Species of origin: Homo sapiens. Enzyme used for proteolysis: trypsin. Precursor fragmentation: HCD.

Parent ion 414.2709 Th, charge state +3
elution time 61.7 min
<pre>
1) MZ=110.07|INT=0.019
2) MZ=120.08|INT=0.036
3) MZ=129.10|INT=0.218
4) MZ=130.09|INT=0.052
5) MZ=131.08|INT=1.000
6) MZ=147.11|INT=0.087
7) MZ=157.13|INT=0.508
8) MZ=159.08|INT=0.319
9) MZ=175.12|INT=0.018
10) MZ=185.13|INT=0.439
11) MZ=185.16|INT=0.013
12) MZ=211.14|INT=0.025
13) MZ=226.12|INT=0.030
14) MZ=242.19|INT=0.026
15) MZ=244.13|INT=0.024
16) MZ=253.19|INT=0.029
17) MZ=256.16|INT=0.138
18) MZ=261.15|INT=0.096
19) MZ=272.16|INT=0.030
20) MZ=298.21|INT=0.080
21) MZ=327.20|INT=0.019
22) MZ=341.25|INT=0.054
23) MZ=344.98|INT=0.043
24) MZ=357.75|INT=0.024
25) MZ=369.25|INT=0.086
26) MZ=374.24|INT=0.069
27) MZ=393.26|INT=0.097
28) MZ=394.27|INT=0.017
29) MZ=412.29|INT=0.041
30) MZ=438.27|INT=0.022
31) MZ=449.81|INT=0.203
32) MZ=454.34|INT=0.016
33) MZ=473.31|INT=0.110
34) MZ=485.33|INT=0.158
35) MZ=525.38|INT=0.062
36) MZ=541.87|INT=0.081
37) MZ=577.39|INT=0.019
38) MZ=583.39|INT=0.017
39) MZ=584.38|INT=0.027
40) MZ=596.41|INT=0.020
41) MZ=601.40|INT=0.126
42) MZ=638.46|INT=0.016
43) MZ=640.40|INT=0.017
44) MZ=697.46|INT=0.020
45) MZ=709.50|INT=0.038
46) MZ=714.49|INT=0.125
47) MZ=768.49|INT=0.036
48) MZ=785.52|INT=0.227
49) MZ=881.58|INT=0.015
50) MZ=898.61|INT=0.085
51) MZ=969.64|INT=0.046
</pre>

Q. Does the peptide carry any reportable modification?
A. Modifications to report: none.

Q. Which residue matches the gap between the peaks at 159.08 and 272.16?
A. A residue mass of 113.08, that of leucine or isoleucine (L/I), matches the observed gap of 113.08.

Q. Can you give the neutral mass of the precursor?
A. It comes to 1239.791 Da, via (m/z − 1.00728) × 3.

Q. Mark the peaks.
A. y(1) +K (147.11), y(2) +N (261.15), y(2)^2 (131.08), y(3) +L (374.24), y(4) +V (473.31), y(5) +K (601.40), y(6) +I (714.49), y(6)^2 (357.75), y(7) +A (785.52), y(7)^2 (393.26), y(8) +L (898.61), y(8)^2 (449.81), y(9) +A (969.64), y(9)^2 (485.33), y(10)^2 +L (541.87), y(11)^2 +A (577.39), b(2) +SA (159.08), b(3) +L (272.16), b(7) (640.40), b(8) +K (768.49), y(1)-H2O (129.10), y(1)-NH3 (130.09), y(2)-NH3 (244.13), y(5)-NH3 (584.38), y(6)-NH3 (697.46), y(8)-NH3 (881.58), b(5)-H2O (438.27), int AL-CO (157.13), int AL (185.13), int IK (242.19), int ALA (256.16), int LAL (298.21), int VLN (327.20), int IKV (341.25), int ALAL (369.25), int AIKV (412.29), int IKVL (454.34)

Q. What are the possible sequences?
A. SALALAIKVLNK
How sure: 99%
Lower-ranked matches: none in contention

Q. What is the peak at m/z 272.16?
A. m/z 272.16 is due to b(3), that is, the first 3 residues (SAL), charge 1+.

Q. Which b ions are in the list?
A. b2, b3, b7 and b8.